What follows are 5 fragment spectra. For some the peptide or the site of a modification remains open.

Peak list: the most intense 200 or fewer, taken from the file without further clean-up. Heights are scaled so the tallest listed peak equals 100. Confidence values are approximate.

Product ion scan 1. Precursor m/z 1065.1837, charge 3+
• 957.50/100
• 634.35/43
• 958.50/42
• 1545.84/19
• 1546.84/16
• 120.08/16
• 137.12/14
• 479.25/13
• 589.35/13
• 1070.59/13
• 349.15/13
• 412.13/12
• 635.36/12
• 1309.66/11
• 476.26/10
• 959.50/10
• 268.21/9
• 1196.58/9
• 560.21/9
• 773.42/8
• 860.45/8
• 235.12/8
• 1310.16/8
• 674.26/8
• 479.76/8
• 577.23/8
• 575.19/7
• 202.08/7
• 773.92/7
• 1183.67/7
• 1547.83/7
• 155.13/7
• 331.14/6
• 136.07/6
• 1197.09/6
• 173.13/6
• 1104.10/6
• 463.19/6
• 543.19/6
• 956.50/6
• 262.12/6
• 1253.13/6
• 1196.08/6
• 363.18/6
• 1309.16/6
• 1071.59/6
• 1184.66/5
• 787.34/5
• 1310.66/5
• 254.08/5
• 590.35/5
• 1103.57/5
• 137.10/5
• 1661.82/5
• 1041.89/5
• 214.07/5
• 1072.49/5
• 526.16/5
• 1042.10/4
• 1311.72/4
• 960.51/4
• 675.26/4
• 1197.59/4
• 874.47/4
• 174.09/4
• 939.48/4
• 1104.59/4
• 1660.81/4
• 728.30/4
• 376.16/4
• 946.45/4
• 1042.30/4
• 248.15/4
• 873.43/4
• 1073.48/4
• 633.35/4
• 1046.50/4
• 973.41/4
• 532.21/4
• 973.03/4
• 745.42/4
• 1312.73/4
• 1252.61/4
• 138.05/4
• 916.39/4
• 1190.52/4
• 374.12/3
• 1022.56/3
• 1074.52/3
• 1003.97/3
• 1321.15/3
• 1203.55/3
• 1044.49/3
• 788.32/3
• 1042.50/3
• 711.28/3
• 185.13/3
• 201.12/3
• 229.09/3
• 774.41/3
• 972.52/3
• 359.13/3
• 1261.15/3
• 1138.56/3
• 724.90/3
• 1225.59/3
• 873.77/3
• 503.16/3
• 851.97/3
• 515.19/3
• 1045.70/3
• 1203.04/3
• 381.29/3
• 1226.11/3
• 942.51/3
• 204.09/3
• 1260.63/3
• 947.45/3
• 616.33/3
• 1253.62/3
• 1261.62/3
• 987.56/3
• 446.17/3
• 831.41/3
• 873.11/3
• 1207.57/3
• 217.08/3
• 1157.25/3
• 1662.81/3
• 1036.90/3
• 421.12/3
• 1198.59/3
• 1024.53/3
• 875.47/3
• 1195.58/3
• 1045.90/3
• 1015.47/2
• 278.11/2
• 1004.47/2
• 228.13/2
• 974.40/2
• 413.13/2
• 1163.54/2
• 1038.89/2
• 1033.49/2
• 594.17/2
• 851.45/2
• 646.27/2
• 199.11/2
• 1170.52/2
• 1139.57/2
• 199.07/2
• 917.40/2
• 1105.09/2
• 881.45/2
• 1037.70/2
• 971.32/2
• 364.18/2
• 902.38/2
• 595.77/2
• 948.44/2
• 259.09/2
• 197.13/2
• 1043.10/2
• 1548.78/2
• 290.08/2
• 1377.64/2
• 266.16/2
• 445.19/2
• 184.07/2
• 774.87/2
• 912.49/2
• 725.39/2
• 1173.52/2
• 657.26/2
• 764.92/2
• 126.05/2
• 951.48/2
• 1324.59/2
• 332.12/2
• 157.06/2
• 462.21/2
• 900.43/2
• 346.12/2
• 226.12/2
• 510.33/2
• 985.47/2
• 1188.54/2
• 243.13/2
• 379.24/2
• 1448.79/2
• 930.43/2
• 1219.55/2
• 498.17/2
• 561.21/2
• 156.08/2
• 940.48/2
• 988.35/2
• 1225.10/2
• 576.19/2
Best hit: NSFNNPAY[Phospho]YVLEGVPHQLLPPEPPSPAR[Label:13C(6)15N(4)] (prob. 75%); else NSFNNPAYY[Phospho]VLEGVPHQLLPPEPPSPAR[Label:13C(6)15N(4)] (prob. 25%)
The site of the modification is ambiguous.
Assignments for the first candidate:
- imm F, 120.08
- imm Y, 136.07
- a2, 174.09
- b2-H2O, 184.07
- y1, 185.13
- int(VP), 197.13
- b2, 202.08
- int(NN), 229.09
- int(PH), 235.12
- int(LE), 243.13
- int(FN), 262.12
- b3-H2O, 331.14
- b3-NH3, 332.12
- b3, 349.15
- int(PHQ), 363.18
- int(PHQ) iso1, 364.18
- int(FNN), 376.16
- int(PAY[Phospho]), 412.13
- int(PAY[Phospho]) iso1, 413.13
- b4-H2O, 445.19
- b4-NH3, 446.17
- b4, 463.19
- int(PHQL), 476.26
- y9^2, 479.25
- y9^2 iso1, 479.76
- int(NPAY[Phospho]), 526.16
- b5-NH3, 560.21
- b5-NH3 iso1, 561.21
- int(PAY[Phospho]Y), 575.19
- int(PAY[Phospho]Y) iso1, 576.19
- b5, 577.23
- int(PHQLL), 589.35
- int(PHQLL) iso1, 590.35
- y6-H2O, 616.33
- y6, 634.35
- y6 iso1, 635.36
- b6-NH3, 657.26
- int(PAY[Phospho]YV), 674.26
- int(PAY[Phospho]YV) iso1, 675.26
- y13^2, 724.90
- y13^2 iso1, 725.39
- b7-NH3, 728.30
- y14-NH3^2, 764.92
- y14^2, 773.42
- y14^2 iso1, 773.92
- y14^2 iso2, 774.41
- int(PAY[Phospho]YVL), 787.34
- y8, 860.45
- y9-H2O, 939.48
- y9-H2O iso1, 940.48
- y9, 957.50
- y9 iso1, 958.50
- y9 iso2, 959.50
- y9 iso3, 960.51
- b8-NH3, 971.32
- y18^2, 972.52
- y18^2 iso1, 973.03
- b8, 988.35
- y10, 1070.59
- y10 iso1, 1071.59
- y11, 1183.67
- y11 iso1, 1184.66
- b21-NH3^2, 1207.57
- y21^2, 1225.10
- y21^2 iso1, 1225.59
- y21^2 iso2, 1226.11
- y22^2, 1260.63
- y22^2 iso1, 1261.15
- y23^2, 1309.16
- y23^2 iso1, 1309.66
- y23^2 iso2, 1310.16
- y23^2 iso3, 1310.66
- y12, 1311.72
- y12 iso1, 1312.73
- b24^2, 1377.64
- y13, 1448.79
- y14, 1545.84
- y14 iso1, 1546.84
- y14 iso2, 1547.83

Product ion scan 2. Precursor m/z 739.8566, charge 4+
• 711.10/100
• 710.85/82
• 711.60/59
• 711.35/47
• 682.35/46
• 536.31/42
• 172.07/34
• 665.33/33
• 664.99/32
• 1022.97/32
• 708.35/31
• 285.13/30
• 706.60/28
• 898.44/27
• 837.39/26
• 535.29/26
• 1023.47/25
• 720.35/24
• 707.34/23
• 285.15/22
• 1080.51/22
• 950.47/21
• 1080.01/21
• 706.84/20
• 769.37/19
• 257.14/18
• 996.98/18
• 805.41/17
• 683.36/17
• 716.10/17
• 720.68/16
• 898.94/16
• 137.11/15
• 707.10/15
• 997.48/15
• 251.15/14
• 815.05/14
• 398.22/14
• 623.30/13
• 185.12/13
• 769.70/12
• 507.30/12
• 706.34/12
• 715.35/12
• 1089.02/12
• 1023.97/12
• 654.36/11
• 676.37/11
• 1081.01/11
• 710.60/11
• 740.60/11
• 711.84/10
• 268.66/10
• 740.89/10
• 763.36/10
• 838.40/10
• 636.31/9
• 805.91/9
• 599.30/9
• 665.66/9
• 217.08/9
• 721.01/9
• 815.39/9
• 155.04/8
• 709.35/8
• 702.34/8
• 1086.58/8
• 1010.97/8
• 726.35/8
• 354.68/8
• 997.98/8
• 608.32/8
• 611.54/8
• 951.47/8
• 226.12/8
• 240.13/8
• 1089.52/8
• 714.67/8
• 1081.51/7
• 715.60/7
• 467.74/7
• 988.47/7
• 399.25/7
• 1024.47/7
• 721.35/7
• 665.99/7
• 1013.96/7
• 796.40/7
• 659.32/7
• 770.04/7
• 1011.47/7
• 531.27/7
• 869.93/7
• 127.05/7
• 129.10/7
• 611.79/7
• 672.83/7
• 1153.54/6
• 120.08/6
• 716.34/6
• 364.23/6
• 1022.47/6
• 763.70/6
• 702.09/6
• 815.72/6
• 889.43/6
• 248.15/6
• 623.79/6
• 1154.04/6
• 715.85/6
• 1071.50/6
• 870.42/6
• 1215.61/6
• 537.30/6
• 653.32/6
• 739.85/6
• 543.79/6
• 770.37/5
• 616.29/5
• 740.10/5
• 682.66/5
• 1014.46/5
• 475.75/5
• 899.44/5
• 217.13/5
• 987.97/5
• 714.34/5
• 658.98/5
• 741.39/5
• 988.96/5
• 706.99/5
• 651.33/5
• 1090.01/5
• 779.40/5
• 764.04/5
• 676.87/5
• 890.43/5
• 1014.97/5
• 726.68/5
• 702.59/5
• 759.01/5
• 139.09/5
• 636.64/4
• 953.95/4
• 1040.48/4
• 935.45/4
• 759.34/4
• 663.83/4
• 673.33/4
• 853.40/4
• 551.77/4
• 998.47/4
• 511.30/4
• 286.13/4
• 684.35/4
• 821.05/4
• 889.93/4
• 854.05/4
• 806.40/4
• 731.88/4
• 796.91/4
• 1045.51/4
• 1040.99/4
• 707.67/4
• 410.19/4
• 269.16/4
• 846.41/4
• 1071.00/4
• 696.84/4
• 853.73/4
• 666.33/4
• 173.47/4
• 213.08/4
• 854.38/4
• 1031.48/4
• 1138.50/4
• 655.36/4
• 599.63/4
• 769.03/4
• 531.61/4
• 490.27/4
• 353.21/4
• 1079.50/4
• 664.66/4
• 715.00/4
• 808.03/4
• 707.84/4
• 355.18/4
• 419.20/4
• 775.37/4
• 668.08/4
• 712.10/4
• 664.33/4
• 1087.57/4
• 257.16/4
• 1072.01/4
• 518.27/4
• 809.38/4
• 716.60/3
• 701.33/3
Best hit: GNLLHFPSS[Phospho]QGEEEK[Label:13C(6)15N(2)]EK[Label:13C(6)15N(2)]LEGDHTIR[Label:13C(6)15N(4)] (prob. 75%); else GNLLHFPS[Phospho]SQGEEEK[Label:13C(6)15N(2)]EK[Label:13C(6)15N(2)]LEGDHTIR[Label:13C(6)15N(4)] (prob. 25%)
The site of the modification is ambiguous.
Assignments for the first candidate:
- imm F, 120.08
- b2-NH3, 155.04
- b2, 172.07
- y1, 185.12
- int(LH), 251.15
- int(HF-CO), 257.14
- a3, 257.16
- y4^2, 268.66
- y4^2 iso1, 269.16
- int(HF), 285.13
- b3, 285.15
- int(HF) iso1, 286.13
- y6^2, 354.68
- y6^2 iso1, 355.18
- int(LLH), 364.23
- int(LHF), 398.22
- y3, 399.25
- y7-H2O^2, 410.19
- y7^2, 419.20
- y8^2, 475.75
- a5, 507.30
- int(LLHF), 511.30
- b5-NH3, 518.27
- b5, 535.29
- y4, 536.31
- y9^2, 543.79
- y15^3, 599.30
- y15^3 iso1, 599.63
- y10^2, 608.32
- y5, 651.33
- a6, 654.36
- a6 iso1, 655.36
- y11^2, 676.37
- y11^2 iso1, 676.87
- b6, 682.35
- b6 iso1, 683.36
- b6 iso2, 684.35
- b18^3, 707.34
- b18^3 iso1, 707.67
- y6, 708.35
- y6 iso1, 709.35
- precursor-H3PO4^4, 715.35
- precursor-H3PO4^4 iso1, 715.60
- precursor-H3PO4^4 iso2, 715.85
- precursor-H3PO4^4 iso3, 716.10
- y12-H2O^2, 731.88
- precursor^4, 739.85
- precursor^4 iso1, 740.10
- y19^3, 759.01
- y19^3 iso1, 759.34
- b20^3, 769.37
- b20^3 iso1, 769.70
- b20^3 iso2, 770.04
- b20^3 iso3, 770.37
- b7, 779.40
- y13-H2O^2, 796.40
- y13-H2O^2 iso1, 796.91
- y13^2, 805.41
- y13^2 iso1, 805.91
- y13^2 iso2, 806.40
- y20^3, 808.03
- y7, 837.39
- y7 iso1, 838.40
- b22^3, 853.40
- b22^3 iso1, 853.73
- b22^3 iso2, 854.05
- b22^3 iso3, 854.38
- y14^2, 869.93
- y14^2 iso1, 870.42
- y15-H2O^2, 889.43
- y15-H2O^2 iso1, 889.93
- y15-H2O^2 iso2, 890.43
- y15^2, 898.44
- y15^2 iso1, 898.94
- y15^2 iso2, 899.44
- b9-H3PO4, 935.45
- y8, 950.47
- y8 iso1, 951.47
- y16-NH3^2, 953.95
- y17-H3PO4^2, 996.98
- y17-H3PO4^2 iso1, 997.48
- y17-H3PO4^2 iso2, 997.98
- y17-H3PO4^2 iso3, 998.47
- y18-H3PO4^2, 1040.48
- y18-H3PO4^2 iso1, 1040.99
- y9, 1086.58
- y9 iso1, 1087.57
- y19-H3PO4^2, 1089.02
- y19-H3PO4^2 iso1, 1089.52
- y19-H3PO4^2 iso2, 1090.01
- b20^2, 1153.54
- b20^2 iso1, 1154.04
- y10, 1215.61

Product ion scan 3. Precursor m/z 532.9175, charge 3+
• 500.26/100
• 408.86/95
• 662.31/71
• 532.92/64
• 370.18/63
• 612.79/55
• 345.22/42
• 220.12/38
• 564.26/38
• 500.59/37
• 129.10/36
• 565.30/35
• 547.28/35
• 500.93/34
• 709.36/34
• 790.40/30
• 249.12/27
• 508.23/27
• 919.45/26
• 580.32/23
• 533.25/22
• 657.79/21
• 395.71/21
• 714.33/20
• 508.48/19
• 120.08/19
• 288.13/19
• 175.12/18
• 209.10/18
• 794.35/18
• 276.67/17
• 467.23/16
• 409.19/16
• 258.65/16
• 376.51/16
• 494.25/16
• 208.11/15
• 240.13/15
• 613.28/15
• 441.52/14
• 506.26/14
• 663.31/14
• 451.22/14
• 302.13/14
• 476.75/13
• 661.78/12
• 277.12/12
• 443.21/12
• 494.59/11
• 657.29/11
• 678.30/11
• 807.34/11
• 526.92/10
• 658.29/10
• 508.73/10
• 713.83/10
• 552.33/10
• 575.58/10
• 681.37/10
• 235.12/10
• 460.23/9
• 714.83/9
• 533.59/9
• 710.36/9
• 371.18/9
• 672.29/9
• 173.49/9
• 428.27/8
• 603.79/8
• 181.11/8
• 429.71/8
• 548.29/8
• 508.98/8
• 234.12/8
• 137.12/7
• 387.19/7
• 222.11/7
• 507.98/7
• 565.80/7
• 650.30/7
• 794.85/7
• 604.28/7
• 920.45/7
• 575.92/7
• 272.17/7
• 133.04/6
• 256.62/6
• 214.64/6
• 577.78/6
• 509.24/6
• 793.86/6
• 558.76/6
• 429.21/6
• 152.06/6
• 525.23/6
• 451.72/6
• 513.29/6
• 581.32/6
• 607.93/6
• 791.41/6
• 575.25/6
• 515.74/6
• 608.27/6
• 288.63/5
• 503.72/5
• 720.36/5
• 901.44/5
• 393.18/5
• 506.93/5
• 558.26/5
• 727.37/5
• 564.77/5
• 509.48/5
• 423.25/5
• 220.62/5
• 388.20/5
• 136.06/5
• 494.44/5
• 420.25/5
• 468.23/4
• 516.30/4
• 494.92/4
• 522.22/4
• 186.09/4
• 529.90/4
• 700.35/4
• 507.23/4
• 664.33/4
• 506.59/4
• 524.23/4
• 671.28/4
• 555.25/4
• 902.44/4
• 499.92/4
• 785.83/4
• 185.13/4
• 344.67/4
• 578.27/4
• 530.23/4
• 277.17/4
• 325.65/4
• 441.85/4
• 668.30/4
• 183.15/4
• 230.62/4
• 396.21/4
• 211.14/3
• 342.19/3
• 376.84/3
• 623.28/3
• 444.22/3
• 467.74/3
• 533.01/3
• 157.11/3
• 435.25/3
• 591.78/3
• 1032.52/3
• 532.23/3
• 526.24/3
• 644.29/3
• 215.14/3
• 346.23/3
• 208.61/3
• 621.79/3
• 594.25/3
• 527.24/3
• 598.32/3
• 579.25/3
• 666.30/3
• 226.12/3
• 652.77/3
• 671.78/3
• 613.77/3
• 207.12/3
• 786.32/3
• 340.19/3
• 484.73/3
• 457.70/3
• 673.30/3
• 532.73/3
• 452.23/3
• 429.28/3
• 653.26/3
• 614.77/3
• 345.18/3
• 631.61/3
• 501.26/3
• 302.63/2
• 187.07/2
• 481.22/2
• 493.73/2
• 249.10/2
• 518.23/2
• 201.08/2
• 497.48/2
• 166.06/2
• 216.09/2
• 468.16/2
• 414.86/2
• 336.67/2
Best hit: RSGS[Phospho]PLEKDSDGLR (prob. 90%); else RS[Phospho]GSPLEKDSDGLR (prob. 10%)
The site of the modification is ambiguous.
Modifications: phosphorylation on S4
Calculated monoisotopic mass: 1595.7305 Da
Assignments for the first candidate:
- y1-H2O, 157.11
- y1, 175.12
- int(PL-CO), 183.15
- int(PL), 211.14
- b5-H3PO4^2, 234.12
- int(PLE), 340.19
- y3, 345.22
- y3 iso1, 346.23
- b4-H3PO4, 370.18
- b4-H3PO4 iso1, 371.18
- y7-NH3^2, 387.19
- y7^2, 395.71
- y7^2 iso1, 396.21
- y8-H2O^2, 451.22
- y8-NH3^2, 451.72
- b5-H3PO4, 467.23
- b4, 468.16
- b5-H3PO4 iso1, 468.23
- b9-H3PO4^2, 476.75
- precursor-H3PO4^3, 500.26
- precursor-H3PO4^3 iso1, 500.59
- precursor-H3PO4^3 iso2, 500.93
- precursor-H3PO4^3 iso3, 501.26
- precursor-H2O^3, 526.92
- precursor-H2O^3 iso1, 527.24
- precursor^3, 532.92
- precursor^3 iso1, 533.25
- precursor^3 iso2, 533.59
- y5, 547.28
- y5 iso1, 548.29
- y10^2, 565.30
- y10^2 iso1, 565.80
- b11-H3PO4^2, 577.78
- b11-H3PO4^2 iso1, 578.27
- b6-H3PO4, 580.32
- b6-H3PO4 iso1, 581.32
- a6, 650.30
- y6, 662.31
- y6 iso1, 663.31
- y6 iso2, 664.33
- y12-H2O^2, 668.30
- b6, 678.30
- b7-H3PO4, 709.36
- b7-H3PO4 iso1, 710.36
- y7, 790.40
- y7 iso1, 791.41
- b7, 807.34
- y8-H2O, 901.44
- y8-H2O iso1, 902.44
- y8, 919.45
- y8 iso1, 920.45

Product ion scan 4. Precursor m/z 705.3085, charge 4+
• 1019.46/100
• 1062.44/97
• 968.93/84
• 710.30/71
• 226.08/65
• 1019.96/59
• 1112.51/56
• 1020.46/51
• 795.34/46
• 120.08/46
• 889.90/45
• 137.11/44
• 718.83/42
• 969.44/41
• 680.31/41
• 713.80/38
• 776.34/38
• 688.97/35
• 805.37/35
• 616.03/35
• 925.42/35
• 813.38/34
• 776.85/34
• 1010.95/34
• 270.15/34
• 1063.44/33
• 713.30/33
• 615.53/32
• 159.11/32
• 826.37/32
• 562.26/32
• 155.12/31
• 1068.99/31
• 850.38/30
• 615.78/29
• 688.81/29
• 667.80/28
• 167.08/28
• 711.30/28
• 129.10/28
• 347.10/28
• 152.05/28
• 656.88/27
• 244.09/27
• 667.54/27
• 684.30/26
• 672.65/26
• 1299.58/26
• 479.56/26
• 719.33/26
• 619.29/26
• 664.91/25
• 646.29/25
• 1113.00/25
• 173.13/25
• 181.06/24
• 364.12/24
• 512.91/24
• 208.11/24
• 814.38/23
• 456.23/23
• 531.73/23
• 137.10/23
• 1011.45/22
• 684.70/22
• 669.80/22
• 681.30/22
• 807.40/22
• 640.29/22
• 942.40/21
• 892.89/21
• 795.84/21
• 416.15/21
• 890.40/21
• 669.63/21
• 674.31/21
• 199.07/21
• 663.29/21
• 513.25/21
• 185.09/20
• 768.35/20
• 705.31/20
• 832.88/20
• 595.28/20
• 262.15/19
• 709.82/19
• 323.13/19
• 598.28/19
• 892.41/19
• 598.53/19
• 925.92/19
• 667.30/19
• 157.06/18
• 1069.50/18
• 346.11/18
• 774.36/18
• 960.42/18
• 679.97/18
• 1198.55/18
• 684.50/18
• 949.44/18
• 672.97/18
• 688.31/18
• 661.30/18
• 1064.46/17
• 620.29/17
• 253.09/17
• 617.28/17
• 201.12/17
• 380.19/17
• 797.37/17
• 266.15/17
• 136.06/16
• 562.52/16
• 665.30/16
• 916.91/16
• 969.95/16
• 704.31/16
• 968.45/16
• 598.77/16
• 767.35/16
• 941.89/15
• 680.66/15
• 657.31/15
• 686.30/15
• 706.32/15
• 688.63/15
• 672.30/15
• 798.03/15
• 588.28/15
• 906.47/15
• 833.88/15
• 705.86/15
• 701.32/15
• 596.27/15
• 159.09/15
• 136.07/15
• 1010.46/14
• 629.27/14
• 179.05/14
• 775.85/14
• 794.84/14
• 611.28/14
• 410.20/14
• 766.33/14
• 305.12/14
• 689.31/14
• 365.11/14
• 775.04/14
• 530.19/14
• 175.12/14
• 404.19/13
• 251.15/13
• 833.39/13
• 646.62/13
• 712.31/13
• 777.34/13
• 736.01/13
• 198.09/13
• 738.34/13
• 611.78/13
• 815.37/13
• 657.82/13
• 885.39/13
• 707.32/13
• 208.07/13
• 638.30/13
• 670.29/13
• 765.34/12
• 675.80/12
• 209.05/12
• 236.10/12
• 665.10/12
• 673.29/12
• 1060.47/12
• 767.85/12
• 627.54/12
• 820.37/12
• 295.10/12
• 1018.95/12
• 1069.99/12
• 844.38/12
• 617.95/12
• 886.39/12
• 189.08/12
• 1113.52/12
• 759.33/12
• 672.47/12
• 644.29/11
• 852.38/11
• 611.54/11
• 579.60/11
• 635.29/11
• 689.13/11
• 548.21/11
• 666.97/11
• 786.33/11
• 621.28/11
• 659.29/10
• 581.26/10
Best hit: ENSS[Phospho]PSVTSANLDHTK[Label:13C(6)15N(2)]PC[Carbamidomethyl]WYWDK[Label:13C(6)15N(2)] (prob. 70%); else ENS[Phospho]SPSVTSANLDHTK[Label:13C(6)15N(2)]PC[Carbamidomethyl]WYWDK[Label:13C(6)15N(2)] (prob. 20%); else ENSSPS[Phospho]VTSANLDHTK[Label:13C(6)15N(2)]PC[Carbamidomethyl]WYWDK[Label:13C(6)15N(2)] (prob. 5%)
The site of the modification is ambiguous.
Assignments for the first candidate:
- imm Y, 136.07
- y1-H2O, 137.11
- y1, 155.12
- imm W, 159.09
- int(PS-H2O), 167.08
- int(VT-CO), 173.13
- int(PS), 185.09
- int(TS), 189.08
- int(VT), 201.12
- b2-H2O, 226.08
- b2, 244.09
- int(DH), 253.09
- y2, 270.15
- y3, 456.23
- y10^3, 479.56
- y7^2, 531.73
- y14^3, 617.28
- y4, 619.29
- y4 iso1, 620.29
- y15^3, 646.29
- y15^3 iso1, 646.62
- y16^3, 679.97
- y16^3 iso1, 680.31
- precursor^4, 705.31
- y10-H2O^2, 709.82
- y10^2, 718.83
- y10^2 iso1, 719.33
- y19^3, 774.36
- y11^2, 776.34
- y11^2 iso1, 776.85
- y5, 805.37
- y12^2, 832.88
- y12^2 iso1, 833.39
- y12^2 iso2, 833.88
- y13^2, 889.90
- y13^2 iso1, 890.40
- y14-NH3^2, 916.91
- y14^2, 925.42
- y14^2 iso1, 925.92
- b10-H3PO4, 942.40
- y15-NH3^2, 960.42
- y15^2, 968.93
- y15^2 iso1, 969.44
- y15^2 iso2, 969.95
- y16-H2O^2, 1010.46
- y16-NH3^2, 1010.95
- y16-NH3^2 iso1, 1011.45
- y16^2, 1019.46
- y16^2 iso1, 1019.96
- y16^2 iso2, 1020.46
- y17-NH3^2, 1060.47
- y7, 1062.44
- y7 iso1, 1063.44
- y17^2, 1068.99
- y17^2 iso1, 1069.50
- y17^2 iso2, 1069.99
- y18^2, 1112.51
- y18^2 iso1, 1113.00
- y8, 1198.55
- y9, 1299.58

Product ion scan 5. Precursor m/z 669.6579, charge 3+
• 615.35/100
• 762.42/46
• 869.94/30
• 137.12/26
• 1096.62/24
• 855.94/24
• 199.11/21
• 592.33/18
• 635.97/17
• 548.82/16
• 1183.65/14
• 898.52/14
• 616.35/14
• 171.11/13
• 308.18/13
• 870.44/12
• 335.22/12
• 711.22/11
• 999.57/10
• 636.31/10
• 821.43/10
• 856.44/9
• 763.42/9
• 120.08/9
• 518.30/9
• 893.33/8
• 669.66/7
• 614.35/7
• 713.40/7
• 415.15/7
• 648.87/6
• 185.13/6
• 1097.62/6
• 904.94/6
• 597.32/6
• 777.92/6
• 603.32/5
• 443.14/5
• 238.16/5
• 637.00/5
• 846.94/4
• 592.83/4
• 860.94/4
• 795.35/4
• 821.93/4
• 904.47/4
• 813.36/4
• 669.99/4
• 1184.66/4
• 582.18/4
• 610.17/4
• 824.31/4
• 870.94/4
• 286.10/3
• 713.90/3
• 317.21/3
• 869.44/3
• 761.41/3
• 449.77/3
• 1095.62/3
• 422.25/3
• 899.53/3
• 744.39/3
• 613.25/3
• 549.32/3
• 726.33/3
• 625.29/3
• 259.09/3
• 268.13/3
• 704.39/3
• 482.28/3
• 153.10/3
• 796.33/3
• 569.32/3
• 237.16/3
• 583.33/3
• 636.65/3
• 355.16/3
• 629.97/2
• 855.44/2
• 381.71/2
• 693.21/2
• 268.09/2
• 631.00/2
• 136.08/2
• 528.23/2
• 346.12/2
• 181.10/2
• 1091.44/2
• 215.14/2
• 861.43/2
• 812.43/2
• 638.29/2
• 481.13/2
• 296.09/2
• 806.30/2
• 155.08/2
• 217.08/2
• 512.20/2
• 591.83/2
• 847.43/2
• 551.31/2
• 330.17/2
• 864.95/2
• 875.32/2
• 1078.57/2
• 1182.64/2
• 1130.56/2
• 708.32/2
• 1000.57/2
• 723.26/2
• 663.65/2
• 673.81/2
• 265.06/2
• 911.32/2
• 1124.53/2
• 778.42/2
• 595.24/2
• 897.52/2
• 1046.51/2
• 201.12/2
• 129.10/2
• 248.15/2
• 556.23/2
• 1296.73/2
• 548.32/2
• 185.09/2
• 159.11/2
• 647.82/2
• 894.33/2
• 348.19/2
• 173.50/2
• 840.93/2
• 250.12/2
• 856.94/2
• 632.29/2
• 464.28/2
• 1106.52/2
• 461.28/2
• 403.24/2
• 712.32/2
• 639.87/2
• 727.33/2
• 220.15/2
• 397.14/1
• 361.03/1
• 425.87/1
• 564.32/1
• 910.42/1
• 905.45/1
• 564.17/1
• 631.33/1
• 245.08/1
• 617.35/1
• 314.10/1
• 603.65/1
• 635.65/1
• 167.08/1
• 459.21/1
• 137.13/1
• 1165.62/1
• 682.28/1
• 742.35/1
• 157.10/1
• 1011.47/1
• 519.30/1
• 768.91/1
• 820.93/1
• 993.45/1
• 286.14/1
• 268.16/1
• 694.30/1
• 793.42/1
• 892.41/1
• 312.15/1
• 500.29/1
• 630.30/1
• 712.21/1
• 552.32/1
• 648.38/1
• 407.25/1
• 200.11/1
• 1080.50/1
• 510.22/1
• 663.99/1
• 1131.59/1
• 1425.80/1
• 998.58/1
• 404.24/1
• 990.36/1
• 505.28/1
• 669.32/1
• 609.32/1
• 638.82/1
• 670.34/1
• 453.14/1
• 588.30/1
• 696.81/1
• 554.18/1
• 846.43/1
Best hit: TPS[Phospho]SEEISPTK[Label:13C(6)15N(2)]FPGLYR[Label:13C(6)15N(4)] (prob. 70%); else TPSS[Phospho]EEISPTK[Label:13C(6)15N(2)]FPGLYR[Label:13C(6)15N(4)] (prob. 30%)
The site of the modification is ambiguous.
Assignments for the first candidate:
- imm F, 120.08
- imm Y, 136.08
- int(PG), 155.08
- int(SP-CO), 157.10
- int(SP-H2O), 167.08
- a2, 171.11
- b2-H2O, 181.10
- int(SP), 185.09
- y1, 185.13
- b2, 199.11
- b2 iso1, 200.11
- int(IS), 201.12
- int(SE), 217.08
- int(TK[Label:13C(6)15N(2)]-H2O), 220.15
- int(TK[Label:13C(6)15N(2)]), 238.16
- int(EE), 259.09
- int(PS[Phospho]), 265.06
- b3-H3PO4, 268.13
- int(PGL), 268.16
- int(SPT), 286.14
- y5^2, 308.18
- int(EIS-H2O), 312.15
- int(PTK[Label:13C(6)15N(2)]-H2O), 317.21
- int(EIS), 330.17
- int(PTK[Label:13C(6)15N(2)]), 335.22
- int(SEE), 346.12
- y2, 348.19
- b4-H3PO4, 355.16
- y6^2, 381.71
- int(SPTK[Label:13C(6)15N(2)]), 422.25
- y7^2, 449.77
- b4, 453.14
- int(SEEI), 459.21
- y3, 461.28
- int(PS[Phospho]SE), 481.13
- int(PTK[Label:13C(6)15N(2)]F), 482.28
- y8^2, 500.29
- y4, 518.30
- y4 iso1, 519.30
- y9^2, 548.82
- y9^2 iso1, 549.32
- a5, 554.18
- b5-H2O, 564.17
- b5, 582.18
- y10-H2O^2, 583.33
- y10^2, 592.33
- y10^2 iso1, 592.83
- int(PS[Phospho]SEE), 610.17
- b6-H3PO4, 613.25
- y5, 615.35
- y5 iso1, 616.35
- y5 iso2, 617.35
- y16^3, 635.97
- y16^3 iso1, 636.31
- y16^3 iso2, 636.65
- precursor-H3PO4^3, 637.00
- y11-H2O^2, 639.87
- b12-H3PO4^2, 647.82
- y11^2, 648.87
- precursor-H2O^3, 663.65
- precursor-H2O^3 iso1, 663.99
- precursor^3, 669.66
- precursor^3 iso1, 669.99
- precursor^3 iso2, 670.34
- b6-H2O, 693.21
- b12^2, 696.81
- y12-H2O^2, 704.39
- b6, 711.22
- y12^2, 713.40
- y12^2 iso1, 713.90
- int(PS[Phospho]SEEI), 723.26
- b7-H3PO4, 726.33
- b7-H3PO4 iso1, 727.33
- y6, 762.42
- y6 iso1, 763.42
- y13-H2O^2, 768.91
- y13^2, 777.92
- y13^2 iso1, 778.42
- b7-H2O, 806.30
- y14-H2O^2, 812.43
- b8-H3PO4, 813.36
- y14^2, 821.43
- y14^2 iso1, 821.93
- b7, 824.31
- y15-H3PO4^2, 855.94
- y15-H3PO4^2 iso1, 856.44
- y15-H3PO4^2 iso2, 856.94
- b8-H2O, 893.33
- b8-H2O iso1, 894.33
- y7, 898.52
- y7 iso1, 899.53
- y16-H3PO4^2, 904.47
- b9-H3PO4, 910.42
- y8, 999.57
- y8 iso1, 1000.57
- b10-H3PO4, 1011.47
- y9, 1096.62
- y9 iso1, 1097.62
- y10, 1183.65
- y10 iso1, 1184.66
- y11, 1296.73

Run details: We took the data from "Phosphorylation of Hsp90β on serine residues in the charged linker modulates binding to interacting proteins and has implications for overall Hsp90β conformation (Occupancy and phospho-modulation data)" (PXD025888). Species of origin: Homo sapiens. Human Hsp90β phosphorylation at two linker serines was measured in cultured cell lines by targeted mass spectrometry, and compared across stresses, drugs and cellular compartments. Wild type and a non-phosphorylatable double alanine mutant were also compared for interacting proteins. The data come from Orbitrap Fusion.